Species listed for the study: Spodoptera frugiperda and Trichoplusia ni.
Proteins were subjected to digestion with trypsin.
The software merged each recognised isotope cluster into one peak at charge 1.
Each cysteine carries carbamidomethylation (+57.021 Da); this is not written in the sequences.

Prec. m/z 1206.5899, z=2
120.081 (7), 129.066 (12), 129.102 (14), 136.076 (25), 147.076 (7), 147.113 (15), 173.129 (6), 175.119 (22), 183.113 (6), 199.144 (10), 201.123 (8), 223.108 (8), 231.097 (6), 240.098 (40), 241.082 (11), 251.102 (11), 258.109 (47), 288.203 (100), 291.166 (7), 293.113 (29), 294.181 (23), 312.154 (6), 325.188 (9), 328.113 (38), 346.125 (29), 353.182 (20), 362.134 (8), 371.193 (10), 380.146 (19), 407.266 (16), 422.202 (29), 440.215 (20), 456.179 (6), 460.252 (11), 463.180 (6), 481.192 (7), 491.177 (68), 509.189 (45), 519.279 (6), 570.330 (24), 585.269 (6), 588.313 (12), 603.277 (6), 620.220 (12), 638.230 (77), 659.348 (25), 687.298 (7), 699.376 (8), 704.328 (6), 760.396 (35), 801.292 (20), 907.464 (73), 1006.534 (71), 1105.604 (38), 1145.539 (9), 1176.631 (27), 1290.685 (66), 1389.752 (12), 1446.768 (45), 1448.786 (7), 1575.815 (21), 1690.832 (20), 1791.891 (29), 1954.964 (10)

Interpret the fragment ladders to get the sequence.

The neutral mass is 2411.165 Da for the 2+ precursor at m/z 1206.5899.

Reading the y ions from the C-terminus, with water plus a proton (19.018) as the start:
y1 175.119: +156.101 = R
y2 288.203: +113.084 = L/I
y4 460.252: +172.049 = a gap, perhaps D + G
y5 588.313: +128.061 = Q
y6 659.348: +71.035 = A
y7 760.396: +101.048 = T
y8 907.464: +147.068 = F
y9 1006.534: +99.070 = V
y10 1105.604: +99.070 = V
y11 1176.631: +71.027 = A
y12 1290.685: +114.054 = N
y13 1389.752: +99.067 = V
y14 1446.768: +57.016 = G
y15 1575.815: +129.047 = E
y16 1690.832: +115.017 = D
y17 1791.891: +101.059 = T
y18 1954.964: +163.073 = Y
Going from the last y ion to the whole peptide (MH+): 457.21 = residues left unassigned

Reading from the N-terminal end, the b series starts at a proton (1.007):
b2 258.109: +257.102 = a gap, perhaps A + W, or C(+57.02) + P, or E + Q
b3 371.193: +113.084 = L/I

Given the precursor mass, the b ion at 371.193 and the y ion at 1954.964 break bonds that are 87.02 apart: S

The steps fix [gap 257.102]LSYTDEGVNAVVFTAQ[gap 172.049]LR, where a mass stands for residues that they leave open. Any L could be I.

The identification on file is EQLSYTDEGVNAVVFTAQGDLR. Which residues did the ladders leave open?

257.102 Da is EQ, whose residues add up to 257.101.
172.049 Da is GD, whose residues add up to 172.048.
Calculated mass 2411.160 Da; observed 2411.165 Da.

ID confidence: 0.99
Annotation:
- 288.203: y2
- 907.464: y8
- 1006.534: y9
- 1290.685: y12
- 258.109: b2
- 509.189: internal-YTDE
- 1446.768: y14
- 240.098: b2-H2O
- 328.113: internal-TDE-H2O
- 1105.604: y10
- 760.396: y7
- 346.125: internal-TDE
- 1791.891: y17
- 1176.631: y11
- 659.348: y6
- 136.076: immonium Y
- 175.119: y1
- 1575.815: y15
- 1690.832: y16
- 440.215: b4-H2O
- 353.182: b3-H2O
- 380.146: internal-YTD
- 588.313: y5
- 1389.752: y13
- 241.082: b2-NH3
- 460.252: y4
- 251.102: internal-SY
- 1954.964: y18
- 371.193: b3
- 199.144: internal-VV
- 223.108: internal-SY-CO
- 201.123: internal-LS
- 362.134: internal-YTD-H2O
- 120.081: immonium F
- 603.277: b5-H2O
- 704.328: b6-H2O
- 173.129: internal-LS-CO
- 183.113: internal-LS-H2O